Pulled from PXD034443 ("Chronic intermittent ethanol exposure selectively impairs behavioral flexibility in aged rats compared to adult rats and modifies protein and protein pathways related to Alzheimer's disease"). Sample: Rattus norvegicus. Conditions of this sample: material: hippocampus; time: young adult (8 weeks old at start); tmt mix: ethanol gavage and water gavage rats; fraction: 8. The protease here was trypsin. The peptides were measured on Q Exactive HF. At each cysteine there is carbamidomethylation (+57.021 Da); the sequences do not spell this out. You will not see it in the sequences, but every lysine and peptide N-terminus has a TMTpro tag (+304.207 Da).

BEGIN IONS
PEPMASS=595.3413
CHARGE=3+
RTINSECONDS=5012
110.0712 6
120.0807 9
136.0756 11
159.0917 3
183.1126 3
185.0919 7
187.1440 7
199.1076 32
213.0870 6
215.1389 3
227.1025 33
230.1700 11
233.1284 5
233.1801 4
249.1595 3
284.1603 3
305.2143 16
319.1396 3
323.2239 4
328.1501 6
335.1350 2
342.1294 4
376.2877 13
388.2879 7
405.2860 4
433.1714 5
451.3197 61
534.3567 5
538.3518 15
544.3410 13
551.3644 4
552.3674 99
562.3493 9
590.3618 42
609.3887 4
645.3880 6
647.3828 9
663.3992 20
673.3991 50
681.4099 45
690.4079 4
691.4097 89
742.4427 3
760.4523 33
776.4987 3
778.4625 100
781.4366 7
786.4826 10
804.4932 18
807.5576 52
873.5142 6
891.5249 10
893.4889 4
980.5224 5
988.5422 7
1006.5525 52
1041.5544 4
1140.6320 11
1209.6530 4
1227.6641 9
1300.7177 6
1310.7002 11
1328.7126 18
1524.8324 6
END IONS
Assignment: VWTLSDPETK 99%
Modifications: only the fixed ones
Formula: C69[13C]14H132N14[15N]4O24
Calculated mass: 1783.0013 Da
Mass error: +0.4 ppm
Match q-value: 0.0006
Protein match: WD repeat-containing protein 1 (Wdr1, Q5RKI0)
Organism: Rattus norvegicus
Neutral mass: 1783.002 Da
Termini: one end was not made by the enzyme
Residues whose order the peaks leave open: V1-W2
Interpreted peaks: W immonium (159.0917), internal DP-CO (185.0919), internal TL-CO (187.1440), internal PE-CO (199.1076), internal DP (213.0870), internal TL (215.1389), internal PE (227.1025), whole tag (305.2143), internal PET (328.1501), internal DPE (342.1294), a1 (376.2877), y1 (451.3197), y2-H2O (534.3567), y2 (552.3674), b2 (590.3618), y3-H2O (663.3992), b3-H2O (673.3991), y3 (681.4099), b3 (691.4097), y4-H2O (760.4523), a4 (776.4987), y4 (778.4625), b4-H2O (786.4826), b4 (804.4932), b5-H2O (873.5142), b5 (891.5249), y5 (893.4889), y6 (980.5224), b6-H2O (988.5422), b6 (1006.5525)